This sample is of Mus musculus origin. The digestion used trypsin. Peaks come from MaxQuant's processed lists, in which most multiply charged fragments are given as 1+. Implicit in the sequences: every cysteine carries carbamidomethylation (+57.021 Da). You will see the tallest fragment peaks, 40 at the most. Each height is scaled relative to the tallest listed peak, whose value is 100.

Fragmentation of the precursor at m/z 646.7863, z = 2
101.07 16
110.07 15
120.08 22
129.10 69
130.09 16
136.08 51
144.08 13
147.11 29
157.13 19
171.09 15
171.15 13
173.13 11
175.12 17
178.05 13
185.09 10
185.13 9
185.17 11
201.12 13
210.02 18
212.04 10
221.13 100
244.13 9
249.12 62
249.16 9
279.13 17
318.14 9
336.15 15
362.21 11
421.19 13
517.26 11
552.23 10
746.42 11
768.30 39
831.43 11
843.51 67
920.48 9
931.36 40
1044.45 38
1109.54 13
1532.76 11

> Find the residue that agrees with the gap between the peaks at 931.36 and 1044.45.
The observed gap, 113.09, agrees with the residue mass of leucine or isoleucine (L/I), 113.08.

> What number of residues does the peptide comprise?
Its length is 10 residues.

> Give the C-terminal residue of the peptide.
Lysine, written K.

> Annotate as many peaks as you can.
{"120.08": "imm F", "129.10": "y1-H2O", "130.09": "y1-NH3", "136.08": "imm Y", "147.11": "y1", "221.13": "a2", "244.13": "y2-NH3", "249.12": "b2", "362.21": "b3", "421.19": "y3", "552.23": "y4", "768.30": "y6", "931.36": "y7", "1044.45": "y8"}

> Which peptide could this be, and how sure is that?
1. TFLYSEMCNK [firm, 99%]

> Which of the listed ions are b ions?
b2 and b3.

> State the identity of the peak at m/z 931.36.
The peak at m/z 931.36 is assigned to y7, which represents the last 7 residues (YSEMCNK), charge 1+.